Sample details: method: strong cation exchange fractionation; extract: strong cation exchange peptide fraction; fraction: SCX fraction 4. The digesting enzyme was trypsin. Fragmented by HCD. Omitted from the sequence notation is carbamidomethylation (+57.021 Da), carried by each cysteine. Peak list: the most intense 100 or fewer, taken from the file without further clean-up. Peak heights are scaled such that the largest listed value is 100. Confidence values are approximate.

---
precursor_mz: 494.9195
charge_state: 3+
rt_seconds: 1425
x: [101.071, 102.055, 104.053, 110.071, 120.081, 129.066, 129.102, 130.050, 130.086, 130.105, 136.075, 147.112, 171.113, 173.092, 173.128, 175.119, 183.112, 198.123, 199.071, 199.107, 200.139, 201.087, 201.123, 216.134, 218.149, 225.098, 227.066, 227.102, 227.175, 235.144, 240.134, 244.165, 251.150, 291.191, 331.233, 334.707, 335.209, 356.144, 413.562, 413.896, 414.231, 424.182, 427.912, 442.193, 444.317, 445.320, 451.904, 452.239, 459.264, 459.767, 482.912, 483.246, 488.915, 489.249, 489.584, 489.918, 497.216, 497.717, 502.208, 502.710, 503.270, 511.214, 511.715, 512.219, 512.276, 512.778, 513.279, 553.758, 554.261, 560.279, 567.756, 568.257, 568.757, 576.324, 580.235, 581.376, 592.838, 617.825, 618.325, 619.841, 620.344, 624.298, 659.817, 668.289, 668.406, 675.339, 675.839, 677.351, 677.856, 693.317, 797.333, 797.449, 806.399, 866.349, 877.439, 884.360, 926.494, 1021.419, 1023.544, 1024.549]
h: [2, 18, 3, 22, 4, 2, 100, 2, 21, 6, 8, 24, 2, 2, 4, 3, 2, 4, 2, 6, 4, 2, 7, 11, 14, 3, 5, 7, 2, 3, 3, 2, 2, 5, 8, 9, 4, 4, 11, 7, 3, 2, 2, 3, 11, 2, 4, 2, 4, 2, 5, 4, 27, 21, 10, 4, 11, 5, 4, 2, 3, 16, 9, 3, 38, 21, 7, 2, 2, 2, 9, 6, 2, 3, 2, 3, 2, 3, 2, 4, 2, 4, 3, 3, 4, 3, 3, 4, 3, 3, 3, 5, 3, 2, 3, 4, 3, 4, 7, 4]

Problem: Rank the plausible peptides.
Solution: EN[+0.9840]SKPEESHLLAK
Confidence in the match: 99%

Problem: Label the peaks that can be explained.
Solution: 102.055: a1, 110.071: imm(H), 129.102: y1-H2O, 130.086: y1-NH3, 130.105: y1-H2O M+1, 147.112: y1, 198.123: internal SK-H2O, 199.107: internal PE-CO, 200.139: y2-H2O, 201.123: y2-NH3, 216.134: internal SK, 218.149: y2, 225.098: internal SH, 227.066: b2-H2O, 227.102: internal PE, 227.175: internal LL, 251.150: internal HL, 291.191: y5^2, 331.233: y3, 334.707: y6^2, 335.209: y6^2 M+1, 356.144: internal PEE, 413.562: y11^3, 413.896: y11^3 M+1, 414.231: y11^3 M+2, 442.193: b4-H2O, 444.317: y4, 445.320: y4 M+1, 451.904: y12^3, 452.239: y12^3 M+1, 488.915: precursor-H2O^3, 489.249: precursor-H2O^3 M+1, 489.584: precursor-H2O^3 M+2, 489.918: precursor-H2O^3 M+3, 503.270: y9-H2O^2, 511.214: b9-H2O^2, 511.715: b9-H2O^2 M+1, 512.219: b9-H2O^2 M+2, 512.276: y9^2, 512.778: y9^2 M+1, 513.279: y9^2 M+2, 567.756: b10-H2O^2, 568.257: b10-H2O^2 M+1, 568.757: b10-H2O^2 M+2, 576.324: y10^2, 580.235: internal PEESH, 581.376: y5, 619.841: y11^2, 620.344: y11^2 M+1, 624.298: b11-H2O^2, 659.817: b12-H2O^2, 668.289: b6-H2O, 668.406: y6, 677.351: y12^2, 677.856: y12^2 M+1, 693.317: internal PEESHL, 797.333: b7-H2O, 797.449: y7, 884.360: b8-H2O, 926.494: y8, 1021.419: b9-H2O, 1023.544: y9, 1024.549: y9 M+1